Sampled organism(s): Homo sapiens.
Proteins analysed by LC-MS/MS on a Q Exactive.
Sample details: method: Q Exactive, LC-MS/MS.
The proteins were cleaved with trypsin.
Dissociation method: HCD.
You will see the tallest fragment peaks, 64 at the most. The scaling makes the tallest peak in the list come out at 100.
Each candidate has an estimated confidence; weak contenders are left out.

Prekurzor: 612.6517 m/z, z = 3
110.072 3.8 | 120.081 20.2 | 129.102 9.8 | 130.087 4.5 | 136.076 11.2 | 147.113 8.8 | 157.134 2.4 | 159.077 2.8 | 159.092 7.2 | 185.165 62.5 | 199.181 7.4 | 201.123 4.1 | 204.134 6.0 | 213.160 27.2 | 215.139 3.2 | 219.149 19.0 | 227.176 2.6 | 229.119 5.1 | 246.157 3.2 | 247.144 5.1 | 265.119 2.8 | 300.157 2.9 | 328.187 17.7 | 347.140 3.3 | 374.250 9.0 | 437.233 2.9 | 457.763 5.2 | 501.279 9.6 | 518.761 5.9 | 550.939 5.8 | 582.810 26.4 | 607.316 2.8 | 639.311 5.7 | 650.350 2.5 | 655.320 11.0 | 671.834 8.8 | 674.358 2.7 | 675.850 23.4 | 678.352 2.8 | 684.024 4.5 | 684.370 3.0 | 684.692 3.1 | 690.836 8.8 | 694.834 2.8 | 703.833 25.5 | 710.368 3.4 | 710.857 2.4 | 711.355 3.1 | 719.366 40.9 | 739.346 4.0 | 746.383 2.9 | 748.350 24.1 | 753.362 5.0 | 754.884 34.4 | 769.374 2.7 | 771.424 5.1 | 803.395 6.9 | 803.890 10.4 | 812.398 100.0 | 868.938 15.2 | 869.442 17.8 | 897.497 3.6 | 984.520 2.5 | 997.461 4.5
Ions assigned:
147.113 → y_1+
374.250 → y_3+
457.763 → y_8++
501.279 → y_9++
582.810 → y_10++
675.850 → y_11++
719.366 → y_12++
754.884 → y_13++
812.398 → y_14++
868.938 → y_15++
213.160 → b_2+
328.187 → b_3+
129.102 → y_1-H2O+
130.087 → y_1-NH3+
897.497 → y_8-NH3+
984.520 → y_9-NH3+
710.857 → y_12-NH3++
803.395 → y_14-H2O++
803.890 → y_14-NH3++
185.165 → a_2+
159.077 → int. AS
201.123 → int. LD-CO
229.119 → int. LD
300.157 → int. LDA
136.076 → imm(Y)
159.092 → imm(W)
711.355 → y_12-NH3++ isotope
869.442 → y_15++ isotope
Candidates:
1. VLDASWYSPGTREARK: 0.99
Mods: none
Elemental formula: C81H126N24O25
Cleavages seen: 10 of 15
Taxon: Homo sapiens